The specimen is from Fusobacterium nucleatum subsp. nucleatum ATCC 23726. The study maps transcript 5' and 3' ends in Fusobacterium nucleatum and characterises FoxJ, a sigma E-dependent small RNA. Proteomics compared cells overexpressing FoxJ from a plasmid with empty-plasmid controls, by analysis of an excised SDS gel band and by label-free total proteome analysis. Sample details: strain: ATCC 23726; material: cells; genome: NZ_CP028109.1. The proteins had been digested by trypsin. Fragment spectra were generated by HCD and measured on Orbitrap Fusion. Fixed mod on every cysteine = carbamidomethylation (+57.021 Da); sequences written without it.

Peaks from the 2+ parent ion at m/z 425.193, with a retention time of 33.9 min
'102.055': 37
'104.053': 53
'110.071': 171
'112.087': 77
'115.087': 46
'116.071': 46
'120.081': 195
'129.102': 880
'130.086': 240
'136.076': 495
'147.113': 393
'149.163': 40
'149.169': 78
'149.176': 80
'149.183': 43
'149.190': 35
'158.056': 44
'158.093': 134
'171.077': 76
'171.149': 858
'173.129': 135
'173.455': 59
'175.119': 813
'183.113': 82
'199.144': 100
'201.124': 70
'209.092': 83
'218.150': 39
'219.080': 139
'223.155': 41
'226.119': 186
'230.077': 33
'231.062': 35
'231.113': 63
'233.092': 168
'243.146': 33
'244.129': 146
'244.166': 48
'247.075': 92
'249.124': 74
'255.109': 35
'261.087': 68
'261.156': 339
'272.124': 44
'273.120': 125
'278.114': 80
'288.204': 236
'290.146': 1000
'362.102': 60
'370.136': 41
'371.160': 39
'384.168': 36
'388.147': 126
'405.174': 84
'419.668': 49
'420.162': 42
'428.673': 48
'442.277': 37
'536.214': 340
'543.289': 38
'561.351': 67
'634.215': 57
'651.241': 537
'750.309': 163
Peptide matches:
* VVDMN(deam)DR - secure, 99%
Modifications: deamidation on N5
Share of listed intensity explained: 47%
Protein match: Formate--tetrahydrofolate ligase (fhs, Q8RHF4)
Protein positions: 164-170
Measured neutral mass: 848.371 Da
Stretches of unproven order: none
Ions assigned:
'102.055': 37 (?)
'104.053': 53 (imm. M)
'110.071': 171 (?)
'112.087': 77 (imm. R-NH3)
'115.087': 46 (?)
'116.071': 46 (?)
'120.081': 195 (?)
'129.102': 880 (?)
'130.086': 240 (?)
'136.076': 495 (?)
'147.113': 393 (?)
'149.163': 40 (?)
'149.169': 78 (?)
'149.176': 80 (?)
'149.183': 43 (?)
'149.190': 35 (?)
'158.056': 44 (?)
'158.093': 134 (y1-NH3)
'171.077': 76 (?)
'171.149': 858 (a2)
'173.129': 135 (?)
'173.455': 59 (?)
'175.119': 813 (y1)
'183.113': 82 (?)
'199.144': 100 (b2)
'201.124': 70 (?)
'209.092': 83 (?)
'218.150': 39 (?)
'219.080': 139 (internal DM-CO)
'223.155': 41 (?)
'226.119': 186 (?)
'230.077': 33 (?)
'231.062': 35 (internal N(deam)D)
'231.113': 63 (?)
'233.092': 168 (?)
'243.146': 33 (?)
'244.129': 146 (?)
'244.166': 48 (?)
'247.075': 92 (internal DM)
'249.124': 74 (?)
'255.109': 35 (?)
'261.087': 68 (?)
'261.156': 339 (?)
'272.124': 44 (?)
'273.120': 125 (y2-NH3)
'278.114': 80 (?)
'288.204': 236 (?)
'290.146': 1000 (y2)
'362.102': 60 (internal DMN(deam))
'370.136': 41 (?)
'371.160': 39 (?)
'384.168': 36 (?)
'388.147': 126 (y3-NH3)
'405.174': 84 (y3)
'419.668': 49 (?)
'420.162': 42 (?)
'428.673': 48 (?)
'442.277': 37 (?)
'536.214': 340 (y4)
'543.289': 38 (?)
'561.351': 67 (?)
'634.215': 57 (y5-NH3)
'651.241': 537 (y5)
'750.309': 163 (y6)